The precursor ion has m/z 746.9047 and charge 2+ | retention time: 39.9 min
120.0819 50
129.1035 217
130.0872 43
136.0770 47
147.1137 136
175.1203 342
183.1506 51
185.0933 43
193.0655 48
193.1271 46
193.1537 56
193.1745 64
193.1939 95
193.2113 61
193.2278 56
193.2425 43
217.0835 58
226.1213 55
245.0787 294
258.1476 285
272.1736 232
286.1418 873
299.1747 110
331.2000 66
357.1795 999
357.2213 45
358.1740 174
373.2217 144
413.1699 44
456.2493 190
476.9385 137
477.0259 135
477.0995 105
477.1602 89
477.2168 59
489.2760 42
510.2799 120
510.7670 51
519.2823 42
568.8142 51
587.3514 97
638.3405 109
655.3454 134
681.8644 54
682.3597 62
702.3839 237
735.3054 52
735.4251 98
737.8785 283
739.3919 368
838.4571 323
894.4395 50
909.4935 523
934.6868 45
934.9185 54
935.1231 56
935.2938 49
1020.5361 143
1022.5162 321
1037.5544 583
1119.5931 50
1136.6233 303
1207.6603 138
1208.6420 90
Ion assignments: 175.1203 is y1 +R; 272.1736 is y2 +P; 373.2217 is y3 +T; 510.2799 is y4 +H; 638.3405 is y5 +Q; 739.3919 is y6 +T; 838.4571 is y7 +V; 909.4935 is y8 +A; 1037.5544 is y9 +Q; 519.2823 is y9^2; 1136.6233 is y10 +V; 568.8142 is y10^2; 1207.6603 is y11 +A; 286.1418 is b3 +[Formyl]-SGL; 357.1795 is b4 +A; 456.2493 is b5 +V; 655.3454 is b7 +QA; 1020.5361 is y9-NH3; 510.7670 is y9-NH3^2; 1119.5931 is y10-NH3; 258.1476 is a3; 299.1747 is int(AVQ)
Best hit: [Formyl]-SGLAVQAVTQHTPR
Assignment confidence: 85%
Close rivals: none of these (15%)
PTMs: formylation on the N-terminus
Chemical formula: C63H105N21O21
Error: +10.3 ppm
Bond coverage: 11 of 13
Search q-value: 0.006
Protein: Structure-specific endonuclease subunit SLX4 (SLX4, Q8IY92)
Location: 1280-1293
Taxon: Homo sapiens
Observed mass: 1491.795 Da
Order not shown by the fragments: S1-L3

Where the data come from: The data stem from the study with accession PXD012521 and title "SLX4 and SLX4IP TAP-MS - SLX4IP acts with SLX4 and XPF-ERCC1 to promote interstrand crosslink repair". The sample originates from Homo sapiens. Experimental condition: strain: HEK293T; material: cells; treatment: mitomycin C; dose: 100 ng/ml; time: 24 h; extract: tandem affinity purification (streptavidin and S-protein beads). Digest: trypsin. How were the spectra acquired? On Q Exactive, using HCD.